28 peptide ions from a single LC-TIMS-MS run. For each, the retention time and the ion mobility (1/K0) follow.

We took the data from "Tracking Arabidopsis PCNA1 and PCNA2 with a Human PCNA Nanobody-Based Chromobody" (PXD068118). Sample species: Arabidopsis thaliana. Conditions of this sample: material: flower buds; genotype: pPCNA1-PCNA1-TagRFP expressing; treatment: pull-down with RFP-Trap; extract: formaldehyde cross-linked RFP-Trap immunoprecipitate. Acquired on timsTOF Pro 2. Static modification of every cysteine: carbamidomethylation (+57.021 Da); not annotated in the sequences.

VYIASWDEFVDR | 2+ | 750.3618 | 64.0 min | 1.018
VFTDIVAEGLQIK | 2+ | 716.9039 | 66.9 min | 1.006
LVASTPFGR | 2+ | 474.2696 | 29.5 min | 0.803
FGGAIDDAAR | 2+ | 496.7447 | 18.7 min | 0.823
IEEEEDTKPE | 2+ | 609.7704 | 11.9 min | 0.879
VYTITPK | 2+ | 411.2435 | 19.1 min | 0.802
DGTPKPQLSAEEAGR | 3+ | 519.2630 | 15.8 min | 0.793
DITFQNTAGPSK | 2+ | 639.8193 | 22.8 min | 0.924
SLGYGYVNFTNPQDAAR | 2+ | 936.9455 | 49.6 min | 1.125
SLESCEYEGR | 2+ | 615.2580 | 14.0 min | 0.906
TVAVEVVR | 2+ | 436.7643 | 22.9 min | 0.802
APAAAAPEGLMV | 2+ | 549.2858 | 50.5 min | 0.863
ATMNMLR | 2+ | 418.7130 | 23.0 min | 0.768
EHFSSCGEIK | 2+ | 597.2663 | 13.2 min | 0.889
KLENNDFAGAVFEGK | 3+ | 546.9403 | 39.5 min | 0.793
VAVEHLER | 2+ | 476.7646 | 13.9 min | 0.857
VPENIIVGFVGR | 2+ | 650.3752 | 63.5 min | 0.940
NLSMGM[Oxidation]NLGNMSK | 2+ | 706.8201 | 31.1 min | 0.983
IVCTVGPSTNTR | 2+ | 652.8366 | 16.0 min | 0.935
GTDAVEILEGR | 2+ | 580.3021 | 41.3 min | 0.892
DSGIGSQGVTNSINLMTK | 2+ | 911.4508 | 49.3 min | 1.124
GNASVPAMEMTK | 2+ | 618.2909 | 25.0 min | 0.894
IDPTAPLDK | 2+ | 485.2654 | 25.2 min | 0.816
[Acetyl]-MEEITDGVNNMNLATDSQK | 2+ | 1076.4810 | 63.5 min | 1.222
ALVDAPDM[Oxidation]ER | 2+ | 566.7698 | 18.1 min | 0.894
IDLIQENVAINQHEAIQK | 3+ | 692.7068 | 44.0 min | 0.947
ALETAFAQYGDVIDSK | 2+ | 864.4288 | 56.7 min | 1.111
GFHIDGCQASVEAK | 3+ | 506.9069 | 22.8 min | 0.818